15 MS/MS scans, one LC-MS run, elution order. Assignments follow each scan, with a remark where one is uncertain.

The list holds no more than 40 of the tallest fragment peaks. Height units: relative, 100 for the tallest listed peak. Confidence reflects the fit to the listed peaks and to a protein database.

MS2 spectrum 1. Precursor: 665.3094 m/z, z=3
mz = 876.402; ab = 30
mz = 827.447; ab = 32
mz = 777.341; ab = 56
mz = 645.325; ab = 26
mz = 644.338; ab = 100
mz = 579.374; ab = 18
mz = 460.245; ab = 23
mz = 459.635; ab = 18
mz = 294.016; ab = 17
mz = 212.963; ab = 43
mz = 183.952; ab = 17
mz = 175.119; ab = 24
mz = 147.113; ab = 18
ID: KQEEFDVANNC[+71.0371]PSQANK as its M+1 isotope
Confidence: 90%
Runners-up: none close
Elemental formula: C82H129N25O31S
Theoretical neutral mass: 1991.9007 Da
Cleavages seen: 5 of 16
Peak labels:
mz,ion
147.113,y1
460.245,y4
644.338,y6
777.341,b6
876.402,b7

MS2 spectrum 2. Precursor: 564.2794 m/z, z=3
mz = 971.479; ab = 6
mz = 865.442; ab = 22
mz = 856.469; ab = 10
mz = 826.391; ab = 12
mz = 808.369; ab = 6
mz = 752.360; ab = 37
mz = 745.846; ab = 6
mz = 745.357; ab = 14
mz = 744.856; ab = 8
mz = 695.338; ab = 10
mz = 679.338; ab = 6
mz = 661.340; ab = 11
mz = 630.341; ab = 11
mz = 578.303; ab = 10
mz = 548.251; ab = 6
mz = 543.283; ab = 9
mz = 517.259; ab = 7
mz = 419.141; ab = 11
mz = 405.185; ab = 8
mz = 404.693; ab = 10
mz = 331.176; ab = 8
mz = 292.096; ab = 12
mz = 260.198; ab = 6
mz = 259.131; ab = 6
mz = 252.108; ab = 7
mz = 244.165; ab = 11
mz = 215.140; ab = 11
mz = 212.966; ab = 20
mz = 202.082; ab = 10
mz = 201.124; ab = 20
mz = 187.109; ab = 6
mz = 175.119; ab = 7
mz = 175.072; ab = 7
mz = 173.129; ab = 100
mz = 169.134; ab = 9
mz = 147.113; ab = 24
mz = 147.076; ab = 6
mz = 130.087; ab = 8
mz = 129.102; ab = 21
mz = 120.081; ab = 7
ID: GGHVNLTM[+15.9949]LGAM[+31.9898]QVSK
Confidence: 40%
Runners-up: none close
Peak labels:
mz,ion
129.102,y1-18
130.087,y1-17
147.113,y1
252.108,b3
292.096,internal GAM[+31.9898]
331.176,b7-18^2
404.693,b8-18^2
405.185,b8-17^2
578.303,b6
661.340,b7-18
695.338,y6
752.360,y7
808.369,b8-18
826.391,b8
865.442,y8

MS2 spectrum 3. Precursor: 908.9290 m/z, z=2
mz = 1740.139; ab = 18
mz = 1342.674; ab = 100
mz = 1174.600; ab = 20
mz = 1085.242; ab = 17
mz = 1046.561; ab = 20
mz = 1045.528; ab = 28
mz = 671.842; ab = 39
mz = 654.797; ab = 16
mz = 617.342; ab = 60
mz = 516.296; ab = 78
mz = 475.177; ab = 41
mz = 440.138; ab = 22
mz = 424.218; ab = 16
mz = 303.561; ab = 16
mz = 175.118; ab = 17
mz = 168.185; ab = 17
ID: SSGNEPAENNTVTPMLR
Confidence: 90%
Runners-up: none close
Elemental formula: C73H121N23O29S
Theoretical neutral mass: 1815.8421 Da
Precursor error: +0.7 ppm
Cleavages seen: 4 of 16
Peak labels:
mz,ion
175.118,y1
475.177,b5
516.296,y4
617.342,y5
671.842,y12^2
1342.674,y12

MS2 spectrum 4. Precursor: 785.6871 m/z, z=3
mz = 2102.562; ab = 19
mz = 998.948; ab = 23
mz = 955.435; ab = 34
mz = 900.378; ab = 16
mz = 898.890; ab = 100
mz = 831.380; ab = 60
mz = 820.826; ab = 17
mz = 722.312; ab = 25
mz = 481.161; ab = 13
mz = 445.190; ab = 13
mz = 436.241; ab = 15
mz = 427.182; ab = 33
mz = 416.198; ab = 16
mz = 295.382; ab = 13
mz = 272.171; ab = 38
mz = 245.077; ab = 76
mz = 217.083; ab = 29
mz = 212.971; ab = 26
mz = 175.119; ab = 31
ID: DELSLPESNHQTGDPAETEER as its M+1 isotope
Confidence: 90%
Runners-up: none close
Elemental formula: C95H148N28O42
Theoretical neutral mass: 2353.0306 Da
Cleavages seen: 6 of 20
Peak labels:
mz,ion
175.119,y1
217.083,a2
245.077,b2
416.198,y7^2
427.182,b4-18
445.190,b4
831.380,y7
898.890,y16^2
955.435,y17^2
998.948,y18^2

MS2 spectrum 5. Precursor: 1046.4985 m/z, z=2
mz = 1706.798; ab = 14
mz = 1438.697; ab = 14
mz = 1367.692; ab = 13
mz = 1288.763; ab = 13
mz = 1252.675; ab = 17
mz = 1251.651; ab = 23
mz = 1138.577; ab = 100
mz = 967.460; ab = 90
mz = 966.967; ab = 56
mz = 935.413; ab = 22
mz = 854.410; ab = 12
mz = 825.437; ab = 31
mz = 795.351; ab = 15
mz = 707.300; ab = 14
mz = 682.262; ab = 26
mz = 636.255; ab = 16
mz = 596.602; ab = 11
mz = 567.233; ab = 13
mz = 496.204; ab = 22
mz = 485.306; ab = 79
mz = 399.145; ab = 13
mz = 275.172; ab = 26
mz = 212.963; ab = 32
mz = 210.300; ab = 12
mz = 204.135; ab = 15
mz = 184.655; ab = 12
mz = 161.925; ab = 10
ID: GTPEGPDADLPSEGPGEPLAGK as its M+1 isotope
Confidence: 90%
Runners-up: none close
Elemental formula: C89H139N23O35
Theoretical neutral mass: 2089.9804 Da
Cleavages seen: 8 of 21
Peak labels:
mz,ion
204.135,y2
275.172,y3
485.306,y5
496.204,internal PEGPD
636.255,b7-18
707.300,b8-18
825.437,y9
935.413,b10-18
966.967,y20^2
967.460,y20^2 13C
1138.577,y12
1251.651,y13
1706.798,y18

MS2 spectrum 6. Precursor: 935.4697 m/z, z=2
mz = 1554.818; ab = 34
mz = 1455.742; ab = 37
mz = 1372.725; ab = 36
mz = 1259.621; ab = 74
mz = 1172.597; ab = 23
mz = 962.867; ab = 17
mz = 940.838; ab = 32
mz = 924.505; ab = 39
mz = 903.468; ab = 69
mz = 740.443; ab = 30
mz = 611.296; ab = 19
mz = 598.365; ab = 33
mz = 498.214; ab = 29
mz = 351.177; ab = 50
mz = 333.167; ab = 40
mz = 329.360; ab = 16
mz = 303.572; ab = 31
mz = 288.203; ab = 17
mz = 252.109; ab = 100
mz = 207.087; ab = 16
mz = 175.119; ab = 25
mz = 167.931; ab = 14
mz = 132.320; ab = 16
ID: HNVM[+15.9949]ISTEW[+15.9949]AAPNVLR
Confidence: 70%
Runners-up: none close
Peak labels:
mz,ion
175.119,y1
252.109,b2
288.203,y2
333.167,b3-18
351.177,b3
498.214,b4
598.365,y5
611.296,b5
740.443,y7
903.468,p-64^2
1172.597,y10
1372.725,y12
1554.818,y14-64

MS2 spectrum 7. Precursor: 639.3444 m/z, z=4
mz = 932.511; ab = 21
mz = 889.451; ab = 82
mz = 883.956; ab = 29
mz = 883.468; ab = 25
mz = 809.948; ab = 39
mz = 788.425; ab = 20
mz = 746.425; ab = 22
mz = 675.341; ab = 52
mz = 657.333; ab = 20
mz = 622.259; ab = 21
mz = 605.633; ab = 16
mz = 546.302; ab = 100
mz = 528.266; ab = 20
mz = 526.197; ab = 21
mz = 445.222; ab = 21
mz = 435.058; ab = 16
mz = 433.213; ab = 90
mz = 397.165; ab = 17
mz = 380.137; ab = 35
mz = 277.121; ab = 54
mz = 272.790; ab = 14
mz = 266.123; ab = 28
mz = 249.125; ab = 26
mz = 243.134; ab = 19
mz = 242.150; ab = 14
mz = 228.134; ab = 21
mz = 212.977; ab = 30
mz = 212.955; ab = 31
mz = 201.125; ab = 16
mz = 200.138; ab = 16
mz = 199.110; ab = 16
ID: INKIENISSLHQLQM[+15.9949]LELGSNR as its M+1 isotope
Confidence: 90%
Runners-up: none close
Elemental formula: C108H185N33O36S
Theoretical neutral mass: 2552.3381 Da
Cleavages seen: 6 of 21
Peak labels:
mz,ion
200.138,a2
201.125,internal IS
228.134,b2
242.150,internal QL
243.134,internal IE
266.123,internal HQ
433.213,y4
546.302,y5
657.333,y6-18
675.341,y6
788.425,y7
809.948,b14^2
883.468,b15^2

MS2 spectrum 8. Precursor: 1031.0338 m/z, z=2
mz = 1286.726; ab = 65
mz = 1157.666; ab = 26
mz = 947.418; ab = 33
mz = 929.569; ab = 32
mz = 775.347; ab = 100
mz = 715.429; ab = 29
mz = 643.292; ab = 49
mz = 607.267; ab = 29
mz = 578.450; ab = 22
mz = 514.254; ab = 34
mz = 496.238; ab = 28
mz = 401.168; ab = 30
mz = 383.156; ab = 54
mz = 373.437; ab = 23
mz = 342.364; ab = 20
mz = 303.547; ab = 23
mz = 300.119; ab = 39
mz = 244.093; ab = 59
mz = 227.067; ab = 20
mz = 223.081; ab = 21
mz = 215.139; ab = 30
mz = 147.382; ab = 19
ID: TLTGKTITLEVEPSDTIEN
Confidence: 90%
Runners-up: none close
Elemental formula: C88H149N21O35
Theoretical neutral mass: 2060.0525 Da
Precursor error: +0.3 ppm
Cleavages seen: 5 of 18
Peak labels:
mz,ion
215.139,b2
244.093,y2-18
300.119,internal PSD
401.168,internal PSDT
514.254,internal PSDTI
643.292,internal PSDTIE
715.429,b7
775.347,y7
929.569,b9
1157.666,b11
1286.726,b12

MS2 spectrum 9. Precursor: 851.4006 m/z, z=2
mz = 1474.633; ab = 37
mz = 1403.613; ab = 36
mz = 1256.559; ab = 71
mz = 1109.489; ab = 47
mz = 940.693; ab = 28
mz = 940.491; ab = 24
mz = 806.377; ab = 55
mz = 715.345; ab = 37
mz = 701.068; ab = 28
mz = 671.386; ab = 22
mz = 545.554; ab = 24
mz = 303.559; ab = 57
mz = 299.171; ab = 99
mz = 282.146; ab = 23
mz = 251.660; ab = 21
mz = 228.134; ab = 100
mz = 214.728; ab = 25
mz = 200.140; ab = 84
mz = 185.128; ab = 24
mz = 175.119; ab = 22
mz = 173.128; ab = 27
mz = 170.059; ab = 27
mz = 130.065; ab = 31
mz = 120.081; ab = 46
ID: NIAFFSTN[+0.9840]C[+71.0371]VEGTAR
Confidence: 90%
Runners-up: none close
Elemental formula: C73H112N20O25S
Theoretical neutral mass: 1700.7828 Da
Precursor error: +2.2 ppm
Cleavages seen: 6 of 14
Peak labels:
mz,ion
120.081,imm(F)
175.119,y1
185.128,internal IA
200.140,a2
228.134,b2
282.146,b3-17
299.171,b3
806.377,y7
1109.489,y10
1256.559,y11
1403.613,y12

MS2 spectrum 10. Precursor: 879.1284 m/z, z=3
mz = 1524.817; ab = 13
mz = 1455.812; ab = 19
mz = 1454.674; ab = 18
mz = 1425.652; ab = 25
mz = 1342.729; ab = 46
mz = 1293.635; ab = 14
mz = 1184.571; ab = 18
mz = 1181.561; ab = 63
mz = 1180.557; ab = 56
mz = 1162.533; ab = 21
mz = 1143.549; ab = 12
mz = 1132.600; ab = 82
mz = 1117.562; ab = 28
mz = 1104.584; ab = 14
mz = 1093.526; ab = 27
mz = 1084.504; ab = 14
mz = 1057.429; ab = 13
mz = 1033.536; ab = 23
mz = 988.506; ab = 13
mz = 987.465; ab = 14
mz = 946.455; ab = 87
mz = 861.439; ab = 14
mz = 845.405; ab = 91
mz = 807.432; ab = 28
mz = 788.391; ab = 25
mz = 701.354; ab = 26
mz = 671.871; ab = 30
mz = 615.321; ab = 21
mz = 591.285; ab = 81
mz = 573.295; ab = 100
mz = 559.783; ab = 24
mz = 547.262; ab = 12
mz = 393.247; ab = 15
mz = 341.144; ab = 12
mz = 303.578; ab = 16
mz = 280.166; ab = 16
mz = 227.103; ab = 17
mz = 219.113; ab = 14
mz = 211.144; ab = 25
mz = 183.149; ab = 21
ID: VGE[+14.0157]ALVSHPEVPLISFTGSQPTAER
Confidence: 75%
Runners-up: none close
Peak labels:
mz,ion
183.149,internal PL-28
211.144,internal PL
227.103,internal PE
547.262,y10^2
573.295,y5
615.321,b12^2
671.871,b13^2
701.354,y6
788.391,y7
807.432,b8
845.405,y8
946.455,y9
1033.536,b10
1093.526,y10
1132.600,b11
1162.533,y11-18
1180.557,y11
1181.561,y11 13C
1293.635,y12
1342.729,b13
1455.812,b14
1524.817,b15-18

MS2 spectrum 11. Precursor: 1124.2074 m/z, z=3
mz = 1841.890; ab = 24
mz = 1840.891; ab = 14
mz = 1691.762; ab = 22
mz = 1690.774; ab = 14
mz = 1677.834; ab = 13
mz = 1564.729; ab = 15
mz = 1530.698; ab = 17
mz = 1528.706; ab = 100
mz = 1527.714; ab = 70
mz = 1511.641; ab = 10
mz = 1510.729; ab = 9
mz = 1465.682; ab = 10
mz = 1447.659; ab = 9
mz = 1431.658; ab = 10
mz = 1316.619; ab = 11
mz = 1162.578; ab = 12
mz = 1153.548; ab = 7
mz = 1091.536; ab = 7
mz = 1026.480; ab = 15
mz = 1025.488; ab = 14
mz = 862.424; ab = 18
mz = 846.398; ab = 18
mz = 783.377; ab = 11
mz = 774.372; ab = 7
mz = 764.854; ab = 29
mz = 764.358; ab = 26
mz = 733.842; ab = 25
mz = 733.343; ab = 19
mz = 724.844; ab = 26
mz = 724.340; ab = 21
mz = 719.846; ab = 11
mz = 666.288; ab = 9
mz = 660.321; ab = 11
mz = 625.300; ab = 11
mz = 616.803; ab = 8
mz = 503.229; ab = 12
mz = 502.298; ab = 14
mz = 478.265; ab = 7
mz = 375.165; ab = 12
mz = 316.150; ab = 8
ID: EGPIVIHTDEASSEVLYPNYQYC[+71.0371]WNLQK as its M+3 isotope
Confidence: 85%
Runners-up: none close
Elemental formula: C152H223N37O48S
Theoretical neutral mass: 3366.5867 Da
Cleavages seen: 11 of 27
Peak labels:
mz,ion
316.150,internal SEV
375.165,internal YPN
478.265,b5-18
502.298,y4
503.229,internal PNYQ
625.300,b12^2
666.288,internal PNYQY
724.340,b14-18^2
724.844,b14-18^2 13C
733.343,b14^2
733.842,b14^2 13C
764.358,y11^2
764.854,y11^2 13C
862.424,y6
1025.488,y7
1091.536,b10
1153.548,y8
1162.578,b11
1316.619,y9
1447.659,b14-18
1465.682,b14
1527.714,y11
1528.706,y11 13C
1677.834,b16
1690.774,y12
1840.891,b17
1841.890,b17 13C

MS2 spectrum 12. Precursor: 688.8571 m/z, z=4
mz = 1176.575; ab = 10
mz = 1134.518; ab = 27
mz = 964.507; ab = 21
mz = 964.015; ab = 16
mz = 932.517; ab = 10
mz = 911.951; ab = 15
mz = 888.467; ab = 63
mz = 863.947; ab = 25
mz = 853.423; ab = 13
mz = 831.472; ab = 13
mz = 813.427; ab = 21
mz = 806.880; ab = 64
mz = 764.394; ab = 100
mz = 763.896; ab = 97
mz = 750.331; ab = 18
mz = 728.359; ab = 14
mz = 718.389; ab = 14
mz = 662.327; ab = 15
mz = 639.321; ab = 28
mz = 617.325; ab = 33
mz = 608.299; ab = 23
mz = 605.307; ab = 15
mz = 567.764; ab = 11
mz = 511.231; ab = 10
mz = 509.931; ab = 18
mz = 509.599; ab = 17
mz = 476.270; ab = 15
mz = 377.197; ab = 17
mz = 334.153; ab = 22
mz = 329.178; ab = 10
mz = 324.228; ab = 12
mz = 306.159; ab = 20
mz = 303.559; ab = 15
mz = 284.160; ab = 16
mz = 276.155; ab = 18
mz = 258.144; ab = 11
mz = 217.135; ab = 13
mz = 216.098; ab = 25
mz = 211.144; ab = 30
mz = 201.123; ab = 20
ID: FWTNLYSLTVPFEHKPSIDVTEK as its M+1 isotope
Confidence: 90%
Runners-up: none close
Elemental formula: C130H191N29O37
Theoretical neutral mass: 2750.3956 Da
Cleavages seen: 10 of 22
Peak labels:
mz,ion
258.144,y2-18
276.155,y2
306.159,a2
329.178,internal TNL
334.153,b2
377.197,y3
476.270,y4
509.599,y13^3
509.931,y13^3 13C
511.231,internal PFEH
639.321,internal PFEHK
662.327,b5
763.896,y13^2
764.394,y13^2 13C
813.427,y14^2
863.947,y15^2
888.467,y8
964.015,y17^2

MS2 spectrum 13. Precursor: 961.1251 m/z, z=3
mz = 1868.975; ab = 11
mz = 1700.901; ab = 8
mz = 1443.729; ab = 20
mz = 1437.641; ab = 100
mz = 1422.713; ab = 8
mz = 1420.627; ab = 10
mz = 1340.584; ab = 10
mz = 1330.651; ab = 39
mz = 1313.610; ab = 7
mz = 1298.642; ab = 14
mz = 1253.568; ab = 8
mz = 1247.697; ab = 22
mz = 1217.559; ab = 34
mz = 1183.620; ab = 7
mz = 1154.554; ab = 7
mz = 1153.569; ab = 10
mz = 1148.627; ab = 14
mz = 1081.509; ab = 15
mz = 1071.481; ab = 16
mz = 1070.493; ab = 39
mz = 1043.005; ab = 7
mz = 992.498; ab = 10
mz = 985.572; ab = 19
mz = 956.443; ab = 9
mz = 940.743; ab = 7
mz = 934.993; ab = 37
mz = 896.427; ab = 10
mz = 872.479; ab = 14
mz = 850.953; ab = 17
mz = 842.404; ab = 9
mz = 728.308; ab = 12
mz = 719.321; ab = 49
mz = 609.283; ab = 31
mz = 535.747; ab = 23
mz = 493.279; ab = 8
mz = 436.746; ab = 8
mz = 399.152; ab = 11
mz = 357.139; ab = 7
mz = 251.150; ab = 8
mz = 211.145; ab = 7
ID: HLEISFDNNFLIPSGDGQC[+71.0371]QNSFVK as its M+1 isotope
Confidence: 99%
Runners-up: none close
Elemental formula: C127H190N34O41S
Theoretical neutral mass: 2879.3548 Da
Cleavages seen: 12 of 24
Peak labels:
mz,ion
211.145,internal IP
251.150,b2
357.139,internal PSGD
493.279,b4
535.747,b9^2
609.283,b10^2
719.321,y13^2
842.404,b7
896.427,y7
956.443,b8
1070.493,b9
1071.481,b19-17^2
1081.509,y9
1217.559,b10
1253.568,y11
1313.610,b11-17
1330.651,b11
1340.584,y12
1420.627,y13-17
1437.641,y13
1443.729,b12

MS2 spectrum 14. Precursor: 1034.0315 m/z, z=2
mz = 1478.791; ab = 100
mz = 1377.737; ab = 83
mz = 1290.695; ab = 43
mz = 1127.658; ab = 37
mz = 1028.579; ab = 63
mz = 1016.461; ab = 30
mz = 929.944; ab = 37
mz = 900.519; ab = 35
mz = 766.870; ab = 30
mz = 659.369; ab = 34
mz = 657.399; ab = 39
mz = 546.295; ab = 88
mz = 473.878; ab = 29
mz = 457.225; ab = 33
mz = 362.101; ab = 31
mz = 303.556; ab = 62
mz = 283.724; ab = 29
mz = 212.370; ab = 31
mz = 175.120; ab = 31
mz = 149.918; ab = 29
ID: MDDLLTSYVQQLISAVNR as its M+1 isotope
Confidence: 99%
Runners-up: none close
Elemental formula: C89H148N24O30S
Theoretical neutral mass: 2065.0514 Da
Cleavages seen: 10 of 17
Peak labels:
mz,ion
175.120,y1
362.101,b3
457.225,internal DDLL
546.295,y5
659.369,y6
900.519,y8
1028.579,y9
1127.658,y10
1290.695,y11
1377.737,y12
1478.791,y13

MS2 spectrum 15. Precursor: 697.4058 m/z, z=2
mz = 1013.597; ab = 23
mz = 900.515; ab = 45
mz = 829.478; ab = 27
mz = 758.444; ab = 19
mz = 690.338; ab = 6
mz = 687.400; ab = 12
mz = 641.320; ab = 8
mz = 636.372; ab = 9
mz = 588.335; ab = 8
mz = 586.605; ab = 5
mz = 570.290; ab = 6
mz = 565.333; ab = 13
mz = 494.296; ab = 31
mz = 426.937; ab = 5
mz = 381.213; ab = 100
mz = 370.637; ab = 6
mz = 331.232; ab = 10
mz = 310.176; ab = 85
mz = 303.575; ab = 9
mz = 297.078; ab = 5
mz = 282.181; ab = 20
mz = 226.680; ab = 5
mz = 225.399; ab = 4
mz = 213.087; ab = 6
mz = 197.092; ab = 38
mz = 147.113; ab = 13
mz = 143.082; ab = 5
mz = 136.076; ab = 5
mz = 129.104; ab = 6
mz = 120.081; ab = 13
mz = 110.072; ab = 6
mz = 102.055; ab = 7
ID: [+27.9949]-APLAIAAAVEQALK
Confidence: 90%
Runners-up: none close
Elemental formula: C63H108N16O19
Theoretical neutral mass: 1392.7977 Da
Precursor error: -0.4 ppm
Cleavages seen: 10 of 13
Peak labels:
mz,ion
102.055,imm(E)
129.104,y1-18
143.082,internal AA
147.113,y1
197.092,b2
282.181,a3
310.176,b3
331.232,y3
381.213,b4
494.296,b5
565.333,b6
588.335,y5
636.372,b7
687.400,y6
758.444,y7
829.478,y8
900.515,y9
1013.597,y10

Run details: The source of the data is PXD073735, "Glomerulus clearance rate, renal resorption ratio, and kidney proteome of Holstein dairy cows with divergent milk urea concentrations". The sample under study is from Bos taurus. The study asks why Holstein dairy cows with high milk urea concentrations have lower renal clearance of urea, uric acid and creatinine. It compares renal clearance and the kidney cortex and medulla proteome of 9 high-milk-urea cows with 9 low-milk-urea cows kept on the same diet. Sample conditions: strain: German Holstein; material: kidney cortex and medulla; medium: total mixed ration, 15% crude protein. Proteolysis: trypsin. Run on Q Exactive HF.